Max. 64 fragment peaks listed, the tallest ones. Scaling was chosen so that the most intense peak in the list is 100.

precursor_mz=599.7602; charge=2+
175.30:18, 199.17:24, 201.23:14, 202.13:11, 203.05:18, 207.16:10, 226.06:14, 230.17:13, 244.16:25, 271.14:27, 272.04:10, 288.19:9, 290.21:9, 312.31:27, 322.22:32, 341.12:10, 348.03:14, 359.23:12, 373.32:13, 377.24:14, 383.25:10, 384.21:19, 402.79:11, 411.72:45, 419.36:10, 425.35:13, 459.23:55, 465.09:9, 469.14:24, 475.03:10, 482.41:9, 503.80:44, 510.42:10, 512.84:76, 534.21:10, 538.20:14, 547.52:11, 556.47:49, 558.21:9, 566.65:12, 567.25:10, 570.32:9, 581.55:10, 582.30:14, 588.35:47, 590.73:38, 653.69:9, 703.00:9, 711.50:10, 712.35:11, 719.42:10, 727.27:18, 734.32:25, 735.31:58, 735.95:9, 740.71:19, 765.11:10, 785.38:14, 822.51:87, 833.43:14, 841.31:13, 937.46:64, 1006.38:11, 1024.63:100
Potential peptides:
#1 SSSDSFEHFR (prob. 0.99)
Modified residues: none
Molecular formula: C51H71N15O19
Monoisotopic mass: 1197.5051 Da
Mass error: +0.7 ppm
Intensity explained: 52%
Bonds covered: 8 of 9
Protein match: Bromodomain-containing protein 4 (Brd4, Q9ESU6)
Location: 1255-1264
Organism: Mus musculus
Precursor neutral mass: 1197.506 Da
Peak labels:
322.22  y2
459.23  y3
588.35  y4
735.31  y5
822.51  y6
411.72  y6(2+)
937.46  y7
1024.63  y8
556.47  y9(2+)
377.24  b4
244.16  b3-H2O
359.23  b4-H2O
175.30  y1 or b2
512.84  y8(2+) or b9(2+)
590.73  precursor-H2O(2+)

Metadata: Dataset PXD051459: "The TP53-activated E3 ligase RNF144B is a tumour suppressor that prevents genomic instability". The sample derives from Mus musculus. Conditions of this sample: material: oncogene-expressing (E1A, HRas G12V) mouse embryonic fibroblasts; genotype: Rnf144b knockdown (shRNA); medium: DMEM with 10% FBS. Proteins were proteolysed with trypsin. Acquisition details: instrument Orbitrap Eclipse, fragmentation HCD. Expect fragment mass errors of up to 0.5 m/z.